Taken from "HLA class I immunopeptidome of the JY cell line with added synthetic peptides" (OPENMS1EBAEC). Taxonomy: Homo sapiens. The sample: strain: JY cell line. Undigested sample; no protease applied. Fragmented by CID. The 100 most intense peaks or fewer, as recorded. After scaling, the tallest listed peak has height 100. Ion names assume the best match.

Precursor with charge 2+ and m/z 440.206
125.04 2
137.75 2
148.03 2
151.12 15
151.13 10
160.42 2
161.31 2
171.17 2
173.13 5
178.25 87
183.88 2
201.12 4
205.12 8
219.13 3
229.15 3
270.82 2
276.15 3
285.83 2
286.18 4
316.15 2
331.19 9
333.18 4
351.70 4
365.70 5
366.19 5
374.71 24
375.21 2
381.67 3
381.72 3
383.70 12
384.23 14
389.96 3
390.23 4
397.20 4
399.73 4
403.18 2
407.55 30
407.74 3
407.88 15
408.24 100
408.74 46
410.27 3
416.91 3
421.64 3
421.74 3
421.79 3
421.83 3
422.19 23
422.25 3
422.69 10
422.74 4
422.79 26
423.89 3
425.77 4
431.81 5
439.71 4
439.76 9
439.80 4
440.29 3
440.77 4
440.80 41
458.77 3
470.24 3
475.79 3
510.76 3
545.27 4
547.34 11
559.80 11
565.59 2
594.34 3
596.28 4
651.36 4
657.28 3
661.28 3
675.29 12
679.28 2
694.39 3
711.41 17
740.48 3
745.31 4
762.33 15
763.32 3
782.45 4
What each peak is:
205.12,y2 +SV
276.15,y3 +A
679.28,y7
201.12,b2 +SL
316.15,b3 +D
403.18,b4 +S
675.29,b7 +SNA
762.33,b8 +S
661.28,y7-H2O
657.28,b7-H2O
745.31,b8-NH3
173.13,a2
Putative peptide: SLDSSNASV
Estimated confidence: 0.90
Could also be: none found
Formula: C34H58N10O17; Calculated mass: 878.3981 Da; Bond coverage: 6 of 8; Measured neutral mass: 878.397 Da